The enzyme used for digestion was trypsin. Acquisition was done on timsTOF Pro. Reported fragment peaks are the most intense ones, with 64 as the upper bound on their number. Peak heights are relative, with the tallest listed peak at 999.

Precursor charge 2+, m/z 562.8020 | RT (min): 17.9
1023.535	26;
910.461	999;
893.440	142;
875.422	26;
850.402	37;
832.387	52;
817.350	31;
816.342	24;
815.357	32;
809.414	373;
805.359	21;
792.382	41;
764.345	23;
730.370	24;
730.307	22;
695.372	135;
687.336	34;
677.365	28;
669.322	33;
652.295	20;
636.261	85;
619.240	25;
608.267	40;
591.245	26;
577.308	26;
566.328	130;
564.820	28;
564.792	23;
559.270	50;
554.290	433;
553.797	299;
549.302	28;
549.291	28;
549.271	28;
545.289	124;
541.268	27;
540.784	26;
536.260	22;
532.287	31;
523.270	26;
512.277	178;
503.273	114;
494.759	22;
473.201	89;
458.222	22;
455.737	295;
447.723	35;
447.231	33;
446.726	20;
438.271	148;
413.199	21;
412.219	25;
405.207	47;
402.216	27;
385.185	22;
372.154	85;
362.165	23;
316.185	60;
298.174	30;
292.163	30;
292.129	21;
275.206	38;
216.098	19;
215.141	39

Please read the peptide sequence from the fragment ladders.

The precursor appears at m/z 562.8020 with charge 2+; its neutral mass is 1123.589 Da.

y ions: C-terminus first, starting mass water plus a proton (19.018):
y2 275.206: +256.188 = perhaps K + K
y3 438.271: +163.065 = Y
y4 566.328: +128.057 = Q
y5 695.372: +129.044 = E
y6 809.414: +114.042 = N
y7 910.461: +101.047 = T
y8 1023.535: +113.074 = L/I
From the end of the y ladder to the whole peptide (MH+): 101.06 = T

b-ion series, N-terminus onward, starting at 1.007 (a proton):
b2 215.141: +214.134 = a gap, perhaps L/I + T
b3 316.185: +101.044 = T
b5 559.270: +243.085 = a gap, perhaps D + Q, or E + N, or G + W
b6 687.336: +128.066 = Q
b7 850.402: +163.066 = Y
The whole peptide (MH+ - H2O) lies 256.18 above the last b ion, matching perhaps K + K

So far the sequence reads TLTNEQY[256.188 Da], with masses in place of the unread parts. Read L as L or I.

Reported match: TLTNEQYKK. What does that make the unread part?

Gap 256.188 -> KK (256.190)
Its calculated mass is 1123.587 Da, and the precursor gives 1123.589.

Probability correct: 0.99
Assigned peaks:
y2: 275.206
y3: 438.271
y4: 566.328
y5: 695.372
y6: 809.414
y6^2+: 405.207
y7: 910.461
y7^2+: 455.737
y8: 1023.535
y8^2+: 512.277
b2: 215.141
b3: 316.185
b5: 559.270
b6: 687.336
b7: 850.402
y4-NH3: 549.302
y5-H2O: 677.365
y6-NH3: 792.382
y7-NH3: 893.440
y7-H2O^2+: 446.726
y8-H2O^2+: 503.273
b3-H2O: 298.174
b4-H2O: 412.219
b4-NH3: 413.199
b5-H2O: 541.268
b6-H2O: 669.322
b7-H2O: 832.387
prec-H2O^2+: 553.797
prec-NH3^2+: 554.290
TN internal: 216.098
QY internal: 292.129
YK internal: 292.163
LTNE internal: 458.222
TNEQ internal: 473.201